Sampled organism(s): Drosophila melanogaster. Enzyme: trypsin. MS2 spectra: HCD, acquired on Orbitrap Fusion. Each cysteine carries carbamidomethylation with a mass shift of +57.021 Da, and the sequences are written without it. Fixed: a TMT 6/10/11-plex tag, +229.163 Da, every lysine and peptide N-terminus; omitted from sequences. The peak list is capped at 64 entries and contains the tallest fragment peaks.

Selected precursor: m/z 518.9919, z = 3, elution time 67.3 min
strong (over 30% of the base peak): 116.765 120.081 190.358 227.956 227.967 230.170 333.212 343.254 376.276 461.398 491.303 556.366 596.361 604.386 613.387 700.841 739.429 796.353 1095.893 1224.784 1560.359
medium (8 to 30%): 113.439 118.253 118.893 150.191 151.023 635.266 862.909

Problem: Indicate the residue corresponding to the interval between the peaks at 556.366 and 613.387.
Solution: The interval measures 57.021 and matches glycine (G), residue mass 57.021.

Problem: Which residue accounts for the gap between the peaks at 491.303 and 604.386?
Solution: The distance between the peaks is 113.083, which fits the residue mass of leucine or isoleucine (L/I), 113.084.

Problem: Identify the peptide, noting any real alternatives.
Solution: IVNGPQILDK (prob. 0.99)

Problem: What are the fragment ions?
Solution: 230.17: intact tag; 343.25: b1; 376.28: y1; 491.30: y2; 556.37: b3; 596.36: b4-NH3; 604.39: y3; 613.39: b4